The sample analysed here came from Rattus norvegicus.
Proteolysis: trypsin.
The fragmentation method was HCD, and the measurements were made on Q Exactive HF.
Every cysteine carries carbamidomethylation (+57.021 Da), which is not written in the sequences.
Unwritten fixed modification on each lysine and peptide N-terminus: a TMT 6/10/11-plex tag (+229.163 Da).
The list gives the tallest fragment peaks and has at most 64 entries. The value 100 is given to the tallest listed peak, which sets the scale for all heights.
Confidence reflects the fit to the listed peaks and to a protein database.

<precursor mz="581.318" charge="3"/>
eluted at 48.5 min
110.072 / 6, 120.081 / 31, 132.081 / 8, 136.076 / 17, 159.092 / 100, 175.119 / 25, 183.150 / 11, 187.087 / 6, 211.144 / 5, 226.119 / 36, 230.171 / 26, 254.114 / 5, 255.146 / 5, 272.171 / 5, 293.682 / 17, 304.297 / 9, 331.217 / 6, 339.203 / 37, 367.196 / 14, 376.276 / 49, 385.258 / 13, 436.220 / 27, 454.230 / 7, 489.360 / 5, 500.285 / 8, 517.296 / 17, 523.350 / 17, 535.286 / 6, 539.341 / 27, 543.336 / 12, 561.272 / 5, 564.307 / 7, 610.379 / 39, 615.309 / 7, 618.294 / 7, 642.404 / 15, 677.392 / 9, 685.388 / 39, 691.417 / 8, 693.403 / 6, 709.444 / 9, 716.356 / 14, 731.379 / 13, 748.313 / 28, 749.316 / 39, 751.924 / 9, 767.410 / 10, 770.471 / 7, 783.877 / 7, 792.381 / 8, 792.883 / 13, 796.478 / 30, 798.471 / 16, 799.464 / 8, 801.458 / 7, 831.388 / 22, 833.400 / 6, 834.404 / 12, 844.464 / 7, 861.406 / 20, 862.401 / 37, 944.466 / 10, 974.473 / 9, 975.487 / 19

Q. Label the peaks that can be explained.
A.
159.092,immonium W
175.119,y1
230.171,tag ion
255.146,y2-NH3
272.171,y2
331.217,b1
385.258,y3
500.285,y4
517.296,b2
615.309,y5
685.388,b4
716.356,y6
770.471,a5
798.471,b5
831.388,y7
944.466,y8

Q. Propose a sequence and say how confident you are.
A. TWPAIIDTDDLPR
Est. probability: 0.99

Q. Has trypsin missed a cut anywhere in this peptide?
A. No missed cleavages.

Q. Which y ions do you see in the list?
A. y1, y2, y3, y4, y5, y6, y7 and y8.